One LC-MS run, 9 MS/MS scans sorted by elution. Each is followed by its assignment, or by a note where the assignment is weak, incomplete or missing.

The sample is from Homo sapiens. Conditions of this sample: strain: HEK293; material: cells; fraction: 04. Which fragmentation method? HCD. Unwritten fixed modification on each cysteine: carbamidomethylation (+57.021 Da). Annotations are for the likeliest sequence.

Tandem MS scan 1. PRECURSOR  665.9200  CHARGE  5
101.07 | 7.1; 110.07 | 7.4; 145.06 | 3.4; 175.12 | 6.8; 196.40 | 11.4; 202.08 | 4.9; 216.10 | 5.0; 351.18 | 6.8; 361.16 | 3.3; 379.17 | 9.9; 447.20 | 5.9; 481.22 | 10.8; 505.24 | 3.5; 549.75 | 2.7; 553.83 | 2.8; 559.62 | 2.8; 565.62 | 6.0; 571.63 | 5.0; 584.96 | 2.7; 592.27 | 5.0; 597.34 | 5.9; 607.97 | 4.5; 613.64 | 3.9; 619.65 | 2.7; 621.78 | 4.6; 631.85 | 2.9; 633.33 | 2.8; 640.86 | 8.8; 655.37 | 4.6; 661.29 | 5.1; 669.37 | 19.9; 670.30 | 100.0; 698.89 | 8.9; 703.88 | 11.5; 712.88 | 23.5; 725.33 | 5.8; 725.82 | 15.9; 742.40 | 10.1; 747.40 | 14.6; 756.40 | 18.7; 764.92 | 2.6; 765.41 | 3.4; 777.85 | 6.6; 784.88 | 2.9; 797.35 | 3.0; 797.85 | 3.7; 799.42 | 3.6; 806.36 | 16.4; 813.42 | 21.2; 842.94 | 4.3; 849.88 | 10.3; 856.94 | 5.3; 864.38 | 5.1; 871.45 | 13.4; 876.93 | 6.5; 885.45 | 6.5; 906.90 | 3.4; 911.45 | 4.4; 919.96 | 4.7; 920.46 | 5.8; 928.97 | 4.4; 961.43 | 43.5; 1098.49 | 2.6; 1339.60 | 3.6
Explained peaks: 175.12 y1 | 505.24 y5 | 592.27 y6 | 864.38 y9 | 961.43 y10 | 481.22 y10^2+ | 1098.49 y11 | 549.75 y11^2+ | 621.78 y13^2+ | 1339.60 y14 | 670.30 y14^2+ | 447.20 y14^3+ | 777.85 y16^2+ | 806.36 y17^2+ | 849.88 y18^2+ | 906.90 y19^2+ | 216.10 y4-17^2+ | 661.29 y14-18^2+ | 725.33 y15-18^2+ | 725.82 y15-17^2+ | 797.35 y17-18^2+ | 797.85 y17-17^2+ | 633.33 b13-17^2+ | 145.06 internal GS | 202.08 internal SN | 379.17 internal PGSH | 101.07 Q immonium | 110.07 H immonium
Proposed peptides:
  EKLVPRPGSGSSSGSSNSGSQPGSHPGSQSGSGER (0.90)
Bonds covered: 12 of 34
Stretches of unproven order: E1-S16, S20-Q21, G23-S24, G27-Q29, G31-E34

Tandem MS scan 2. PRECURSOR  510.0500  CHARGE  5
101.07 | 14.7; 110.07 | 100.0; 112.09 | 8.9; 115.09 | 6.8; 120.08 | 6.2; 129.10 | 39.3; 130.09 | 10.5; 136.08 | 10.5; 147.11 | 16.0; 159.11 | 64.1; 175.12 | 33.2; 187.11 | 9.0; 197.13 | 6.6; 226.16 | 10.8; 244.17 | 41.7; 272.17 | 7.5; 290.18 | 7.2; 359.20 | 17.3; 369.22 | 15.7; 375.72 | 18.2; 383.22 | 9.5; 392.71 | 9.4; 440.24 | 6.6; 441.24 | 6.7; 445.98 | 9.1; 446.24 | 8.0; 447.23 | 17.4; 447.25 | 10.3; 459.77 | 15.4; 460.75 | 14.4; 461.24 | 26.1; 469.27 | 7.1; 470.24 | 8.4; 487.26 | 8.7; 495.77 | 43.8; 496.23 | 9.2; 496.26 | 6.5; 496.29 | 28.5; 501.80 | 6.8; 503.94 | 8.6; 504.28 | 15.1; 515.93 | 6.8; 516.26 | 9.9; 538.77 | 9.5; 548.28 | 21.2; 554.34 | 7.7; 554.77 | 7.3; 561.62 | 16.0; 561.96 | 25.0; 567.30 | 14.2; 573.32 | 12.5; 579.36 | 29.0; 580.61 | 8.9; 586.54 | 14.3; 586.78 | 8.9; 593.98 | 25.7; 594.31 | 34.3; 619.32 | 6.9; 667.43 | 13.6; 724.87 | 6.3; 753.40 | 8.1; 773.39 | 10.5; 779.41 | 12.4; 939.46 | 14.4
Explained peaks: 175.12 y1 | 272.17 y2 | 359.20 y3 | 496.26 y4 | 567.30 y5 | 753.40 y7 | 939.46 y9 | 470.24 y9^2+ | 538.77 y10^2+ | 724.87 y14^2+ | 773.39 y15^2+ | 515.93 y15^3+ | 187.11 b2 | 159.11 a2 | 101.07 Q immonium | 110.07 H immonium | 112.09 R-17 immonium | 120.08 F immonium | 516.26 y15^3+ M+1
Proposed peptides:
  SVQQFHHHPSTALHGESVAHSPR (0.90)
Bonds covered: 11 of 22
Stretches of unproven order: S1-V2, Q3-H8, S10-L13, G15-E16, S17-V18

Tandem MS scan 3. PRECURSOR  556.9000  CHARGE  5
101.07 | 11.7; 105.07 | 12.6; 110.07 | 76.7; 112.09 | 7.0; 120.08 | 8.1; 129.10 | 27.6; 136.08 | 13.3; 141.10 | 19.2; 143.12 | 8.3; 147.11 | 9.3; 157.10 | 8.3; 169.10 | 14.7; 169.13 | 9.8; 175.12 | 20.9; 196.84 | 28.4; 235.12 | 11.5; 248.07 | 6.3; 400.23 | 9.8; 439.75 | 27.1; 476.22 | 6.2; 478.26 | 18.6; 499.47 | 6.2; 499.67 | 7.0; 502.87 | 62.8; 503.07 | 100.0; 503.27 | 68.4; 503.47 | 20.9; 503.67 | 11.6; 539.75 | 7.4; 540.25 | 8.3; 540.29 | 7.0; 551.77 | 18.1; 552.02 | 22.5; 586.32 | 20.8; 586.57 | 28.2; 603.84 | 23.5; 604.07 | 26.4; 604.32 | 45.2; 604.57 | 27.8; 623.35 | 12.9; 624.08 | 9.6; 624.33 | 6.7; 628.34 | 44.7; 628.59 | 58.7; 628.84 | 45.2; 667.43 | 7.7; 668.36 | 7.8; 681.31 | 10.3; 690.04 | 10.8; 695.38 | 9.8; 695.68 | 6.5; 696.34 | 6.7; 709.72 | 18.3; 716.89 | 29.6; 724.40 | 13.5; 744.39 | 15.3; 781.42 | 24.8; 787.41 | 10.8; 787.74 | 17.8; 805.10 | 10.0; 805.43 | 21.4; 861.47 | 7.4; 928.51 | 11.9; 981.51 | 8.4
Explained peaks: 175.12 y1 | 400.23 y3 | 439.75 y7^2+ | 603.84 y10^2+ | 668.36 y11^2+ | 716.89 y12^2+ | 478.26 y12^3+ | 709.72 y18^3+ | 781.42 y20^3+ | 805.10 y21^3+ | 502.87 y22^5+ | 861.47 y7-17 | 101.07 Q immonium | 112.09 R-17 immonium | 503.07 y22^5+ M+1 | 503.27 y22^5+ M+2 | 503.47 y22^5+ M+3 | 805.43 y21^3+ M+1
Proposed peptides:
  [Carbamyl]-KVPASQPRPESKPESQIPPQRPQR (0.85)
  none of these (0.15)
Bonds covered: 10 of 23
Stretches of unproven order: K1-V2, S5-Q6, P7-K12, S15-I17, P18-R21, P22-Q23

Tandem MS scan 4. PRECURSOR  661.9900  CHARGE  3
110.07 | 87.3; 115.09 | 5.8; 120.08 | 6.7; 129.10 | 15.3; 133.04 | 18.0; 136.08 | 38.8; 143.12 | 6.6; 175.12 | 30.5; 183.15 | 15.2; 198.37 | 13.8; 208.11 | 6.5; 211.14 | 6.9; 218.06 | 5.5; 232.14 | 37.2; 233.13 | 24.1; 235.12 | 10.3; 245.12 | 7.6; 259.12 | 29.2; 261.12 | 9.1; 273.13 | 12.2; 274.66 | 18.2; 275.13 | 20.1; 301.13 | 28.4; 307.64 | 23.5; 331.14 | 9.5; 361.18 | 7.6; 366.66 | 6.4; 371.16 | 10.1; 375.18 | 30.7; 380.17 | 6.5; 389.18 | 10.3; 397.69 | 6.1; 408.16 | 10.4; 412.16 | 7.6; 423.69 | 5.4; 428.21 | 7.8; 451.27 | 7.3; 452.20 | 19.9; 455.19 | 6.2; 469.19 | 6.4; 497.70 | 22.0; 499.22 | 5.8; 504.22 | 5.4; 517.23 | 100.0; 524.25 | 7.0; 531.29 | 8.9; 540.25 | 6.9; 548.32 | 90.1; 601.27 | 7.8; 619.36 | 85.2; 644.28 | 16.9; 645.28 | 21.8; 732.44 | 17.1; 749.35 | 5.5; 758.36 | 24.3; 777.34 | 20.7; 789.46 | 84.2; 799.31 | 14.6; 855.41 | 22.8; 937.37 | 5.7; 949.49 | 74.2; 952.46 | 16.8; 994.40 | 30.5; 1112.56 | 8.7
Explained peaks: 175.12 y1 | 451.27 y3 | 548.32 y4 | 274.66 y4^2+ | 619.36 y5 | 732.44 y6 | 789.46 y7 | 949.49 y8 | 1112.56 y9 | 531.29 y4-17 | 218.06 internal CG | 233.13 internal PY-28 | 261.12 internal PY | 275.13 internal HH | 331.14 internal CGI | 110.07 H immonium | 133.04 C(cam) immonium | 136.08 Y immonium
Proposed peptides:
  EKHHN[Deamidated]QPYCGIAPYIR (0.65)
  EKHHNQ[Deamidated]PYCGIAPYIR (0.30)
Positional isomers that this scan does not fully resolve.

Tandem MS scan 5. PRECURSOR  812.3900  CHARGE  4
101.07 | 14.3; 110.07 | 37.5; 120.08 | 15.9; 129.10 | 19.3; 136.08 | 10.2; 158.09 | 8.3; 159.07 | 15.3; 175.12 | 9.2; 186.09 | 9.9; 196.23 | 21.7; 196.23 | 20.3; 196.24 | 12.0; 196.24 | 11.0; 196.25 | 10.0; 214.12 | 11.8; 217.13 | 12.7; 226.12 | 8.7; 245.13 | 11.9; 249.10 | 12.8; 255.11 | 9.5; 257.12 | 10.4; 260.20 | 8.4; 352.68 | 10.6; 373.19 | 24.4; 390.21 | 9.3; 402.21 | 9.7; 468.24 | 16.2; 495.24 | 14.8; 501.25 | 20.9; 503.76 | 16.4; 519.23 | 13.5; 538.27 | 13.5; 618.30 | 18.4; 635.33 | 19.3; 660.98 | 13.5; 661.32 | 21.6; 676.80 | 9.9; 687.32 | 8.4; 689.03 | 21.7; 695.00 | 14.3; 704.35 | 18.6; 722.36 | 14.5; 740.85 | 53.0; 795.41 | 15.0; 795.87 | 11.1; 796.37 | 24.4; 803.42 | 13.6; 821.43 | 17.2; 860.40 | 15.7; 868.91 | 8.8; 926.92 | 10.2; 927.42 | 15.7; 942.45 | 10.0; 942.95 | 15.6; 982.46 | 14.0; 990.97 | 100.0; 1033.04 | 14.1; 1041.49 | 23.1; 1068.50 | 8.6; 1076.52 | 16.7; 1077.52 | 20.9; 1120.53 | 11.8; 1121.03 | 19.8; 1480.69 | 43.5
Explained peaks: 1121.03 y22^2+ | 635.33 b6 | 722.36 b7 | 821.43 b8 | 468.24 b9^2+ | 503.76 b10^2+ | 860.40 y17-18^2+ | 982.46 y19-18^2+ | 1068.50 y21-18^2+ | 249.10 b2-17 | 519.23 b5-17 | 618.30 b6-17 | 704.35 b7-18 | 352.68 b7-18^2+ | 803.42 b8-18 | 402.21 b8-18^2+ | 495.24 b10-17^2+ | 1076.52 b11-17 | 538.27 b11-18^2+ | 101.07 a1 | 373.19 internal PFQ | 501.25 internal PFQQ | 110.07 H immonium | 120.08 F immonium | 136.08 Y immonium | 1077.52 b11-17 M+1
Proposed peptides:
  QHGVNVSVNASATPFQQPSGYGSHGYNTGVSV (0.90)
Bonds covered: 5 of 31
Stretches of unproven order: Q1-V6, S11-V32

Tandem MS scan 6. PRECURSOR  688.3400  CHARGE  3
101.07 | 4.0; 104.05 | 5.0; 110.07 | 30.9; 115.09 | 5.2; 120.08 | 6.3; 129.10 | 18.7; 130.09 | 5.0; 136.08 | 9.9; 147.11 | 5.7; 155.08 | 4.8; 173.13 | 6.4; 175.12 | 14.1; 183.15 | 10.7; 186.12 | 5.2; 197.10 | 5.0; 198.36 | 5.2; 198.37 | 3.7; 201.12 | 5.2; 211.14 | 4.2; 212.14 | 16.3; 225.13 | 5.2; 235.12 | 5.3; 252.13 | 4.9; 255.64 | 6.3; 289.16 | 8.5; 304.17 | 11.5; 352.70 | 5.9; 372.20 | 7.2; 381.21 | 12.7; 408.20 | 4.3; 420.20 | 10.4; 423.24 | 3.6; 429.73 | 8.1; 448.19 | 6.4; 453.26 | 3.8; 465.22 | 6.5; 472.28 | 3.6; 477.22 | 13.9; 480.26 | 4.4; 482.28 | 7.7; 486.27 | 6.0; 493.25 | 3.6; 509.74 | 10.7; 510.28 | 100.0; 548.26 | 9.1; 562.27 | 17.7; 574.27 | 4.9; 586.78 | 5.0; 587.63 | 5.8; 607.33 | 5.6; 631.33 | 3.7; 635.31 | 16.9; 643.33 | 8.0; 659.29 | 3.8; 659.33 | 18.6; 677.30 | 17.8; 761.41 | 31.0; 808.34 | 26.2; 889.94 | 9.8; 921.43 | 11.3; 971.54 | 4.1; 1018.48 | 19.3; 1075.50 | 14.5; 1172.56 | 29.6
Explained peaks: 175.12 y1 | 289.16 y3 | 420.20 y4 | 548.26 y5 | 677.30 y6 | 808.34 y7 | 921.43 y8 | 1018.48 y9 | 509.74 y9^2+ | 1075.50 y10 | 1172.56 y11 | 586.78 y11^2+ | 635.31 y12^2+ | 659.29 y6-18 | 252.13 internal GPP | 101.07 Q immonium | 104.05 M immonium
Proposed peptides:
  [Acetyl]-GGRRGGPGGPPGPLMEQMGGR (0.99)
Bonds covered: 11 of 20
Stretches of unproven order: G1-G9

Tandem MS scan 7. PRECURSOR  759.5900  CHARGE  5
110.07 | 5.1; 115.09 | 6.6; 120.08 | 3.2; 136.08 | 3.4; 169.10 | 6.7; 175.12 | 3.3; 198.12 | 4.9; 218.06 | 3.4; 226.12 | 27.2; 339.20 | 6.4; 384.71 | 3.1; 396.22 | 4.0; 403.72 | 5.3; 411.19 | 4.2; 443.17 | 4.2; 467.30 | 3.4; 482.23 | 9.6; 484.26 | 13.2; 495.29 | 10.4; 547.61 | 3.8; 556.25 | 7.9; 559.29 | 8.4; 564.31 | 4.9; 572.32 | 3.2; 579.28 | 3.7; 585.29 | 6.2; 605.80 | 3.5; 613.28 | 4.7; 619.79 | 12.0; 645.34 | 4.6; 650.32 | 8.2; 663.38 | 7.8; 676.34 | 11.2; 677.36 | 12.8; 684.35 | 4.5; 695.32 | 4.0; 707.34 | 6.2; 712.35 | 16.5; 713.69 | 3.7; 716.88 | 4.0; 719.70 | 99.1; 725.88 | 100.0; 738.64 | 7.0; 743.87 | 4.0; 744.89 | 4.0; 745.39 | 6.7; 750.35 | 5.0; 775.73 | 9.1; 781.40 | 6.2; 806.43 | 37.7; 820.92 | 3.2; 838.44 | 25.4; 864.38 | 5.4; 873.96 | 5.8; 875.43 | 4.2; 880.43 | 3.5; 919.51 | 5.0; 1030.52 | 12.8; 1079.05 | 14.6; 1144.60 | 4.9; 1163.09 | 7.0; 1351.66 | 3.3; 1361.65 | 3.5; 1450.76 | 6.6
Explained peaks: 175.12 y1 | 572.32 y6 | 806.43 y8 | 403.72 y8^2+ | 919.51 y9 | 564.31 y11^2+ | 677.36 y13^2+ | 1450.76 y14 | 725.88 y14^2+ | 484.26 y14^3+ | 838.44 y16^2+ | 873.96 y17^2+ | 1030.52 y20^2+ | 1079.05 y21^2+ | 719.70 y21^3+ | 1163.09 y23^2+ | 775.73 y23^3+ | 716.88 y14-18^2+ | 781.40 y15-17^2+ | 169.10 internal PA | 198.12 internal PQ-28 | 218.06 internal GC | 226.12 internal PQ | 339.20 internal PQL | 396.22 internal PQLG | 411.19 internal PPSE | 443.17 internal GCPQ | 482.23 internal PPSEA | 495.29 internal PQLGV | 579.28 internal PAPPSE | 645.34 internal PPEAHL | 110.07 H immonium | 120.08 F immonium
Proposed peptides:
  [Acetyl]-QLFQAKGCPQLGVPAPPSEAPQPPEAHLPHSAAPAR (0.90)
Bonds covered: 12 of 35
Stretches of unproven order: Q1-V13, P14-A15, P17-E19, P21-Q22, P24-E25, A26-H27, P29-H30, S31-A35

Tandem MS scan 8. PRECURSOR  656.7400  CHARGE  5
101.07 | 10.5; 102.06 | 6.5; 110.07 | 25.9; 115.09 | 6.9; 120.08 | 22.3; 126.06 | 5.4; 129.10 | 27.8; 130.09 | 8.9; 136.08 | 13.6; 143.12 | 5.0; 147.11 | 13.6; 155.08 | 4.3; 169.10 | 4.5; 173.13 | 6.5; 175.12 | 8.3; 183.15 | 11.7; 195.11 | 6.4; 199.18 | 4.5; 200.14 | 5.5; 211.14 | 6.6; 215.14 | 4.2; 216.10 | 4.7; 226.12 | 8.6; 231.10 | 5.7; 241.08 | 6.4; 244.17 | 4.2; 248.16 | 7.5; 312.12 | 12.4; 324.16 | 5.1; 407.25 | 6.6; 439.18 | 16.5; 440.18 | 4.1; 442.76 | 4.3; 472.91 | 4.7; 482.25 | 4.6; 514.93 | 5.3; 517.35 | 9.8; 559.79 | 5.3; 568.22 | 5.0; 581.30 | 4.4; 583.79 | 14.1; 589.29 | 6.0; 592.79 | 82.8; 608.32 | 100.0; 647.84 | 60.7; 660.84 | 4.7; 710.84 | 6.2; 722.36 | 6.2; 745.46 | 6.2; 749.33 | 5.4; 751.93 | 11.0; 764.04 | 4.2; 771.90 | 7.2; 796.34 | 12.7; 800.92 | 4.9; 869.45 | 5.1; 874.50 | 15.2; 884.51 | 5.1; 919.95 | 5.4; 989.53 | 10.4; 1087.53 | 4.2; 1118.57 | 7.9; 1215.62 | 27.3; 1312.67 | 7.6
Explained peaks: 147.11 y1 | 248.16 y2 | 517.35 y4 | 745.46 y6 | 874.50 y7 | 989.53 y8 | 1118.57 y9 | 559.79 y9^2+ | 1215.62 y10 | 608.32 y10^2+ | 1312.67 y11 | 869.45 y15^2+ | 129.10 y1-18 | 130.09 y1-17 | 647.84 y11-18^2+ | 102.06 a1 | 155.08 internal GP | 169.10 internal PA | 183.15 internal PL-28 | 195.11 internal PP | 211.14 internal PL | 215.14 internal LT | 216.10 internal SQ | 226.12 internal PQ | 324.16 internal PPE | 439.18 internal PPED | 568.22 internal PPEDE | 101.07 Q immonium | 110.07 H immonium
Proposed peptides:
  [Acetyl]-SGPAGRGRGGEHGPQVPLSQPPEDELDRLTK (0.90)
Bonds covered: 10 of 30
Stretches of unproven order: S1-V16, P17-Q20, L26-D27, R28-L29

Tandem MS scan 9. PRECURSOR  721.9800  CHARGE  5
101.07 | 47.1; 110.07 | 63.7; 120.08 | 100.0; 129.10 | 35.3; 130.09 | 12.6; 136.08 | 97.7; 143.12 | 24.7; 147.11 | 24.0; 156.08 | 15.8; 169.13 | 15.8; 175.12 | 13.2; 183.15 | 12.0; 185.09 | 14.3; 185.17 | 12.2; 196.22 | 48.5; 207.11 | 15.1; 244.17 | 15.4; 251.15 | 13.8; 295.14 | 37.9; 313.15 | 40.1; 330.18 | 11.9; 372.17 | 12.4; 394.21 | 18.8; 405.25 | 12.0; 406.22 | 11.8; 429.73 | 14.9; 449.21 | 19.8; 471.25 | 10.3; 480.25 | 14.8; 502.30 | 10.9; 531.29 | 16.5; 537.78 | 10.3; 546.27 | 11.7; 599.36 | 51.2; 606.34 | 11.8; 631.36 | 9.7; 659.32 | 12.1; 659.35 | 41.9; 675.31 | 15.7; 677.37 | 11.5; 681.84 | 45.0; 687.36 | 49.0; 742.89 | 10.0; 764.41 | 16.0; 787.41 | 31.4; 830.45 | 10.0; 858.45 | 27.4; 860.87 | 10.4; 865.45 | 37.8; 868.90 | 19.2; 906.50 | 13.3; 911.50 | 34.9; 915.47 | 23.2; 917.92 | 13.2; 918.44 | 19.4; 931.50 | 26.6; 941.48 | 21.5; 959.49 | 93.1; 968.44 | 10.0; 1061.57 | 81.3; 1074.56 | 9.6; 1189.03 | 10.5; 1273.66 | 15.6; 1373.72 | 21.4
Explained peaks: 156.08 y1 | 406.22 y3 | 136.08 y3^3+ | 606.34 y5 | 677.37 y6 | 764.41 y7 | 865.45 y8 | 1061.57 y10 | 531.29 y10^2+ | 1373.72 y13 | 687.36 y13^2+ | 449.21 b3 | 546.27 b4 | 659.35 b5 | 330.18 b5^2+ | 787.41 b6 | 394.21 b6^2+ | 858.45 b7 | 429.73 b7^2+ | 959.49 b8 | 480.25 b8^2+ | 251.15 y2-18 | 941.48 b8-18 | 471.25 b8-18^2+ | 631.36 a5 | 830.45 a7 | 931.50 a8 | 185.09 internal PS | 295.14 internal PSQ-18 | 313.15 internal PSQ | 405.25 internal PPPL | 502.30 internal PPPPL | 599.36 internal PPPPPL | 675.31 internal PSQYAQ | 101.07 Q immonium | 110.07 H immonium
Proposed peptides:
  RYEPIQATPPPPPLPSQYAQPSQPVTSASLHIH isolated at M+1 (0.90)
Bonds covered: 14 of 32
Stretches of unproven order: R1-E3, P9-Q20, P21-Q23, P24-V25, S29-L30, H31-I32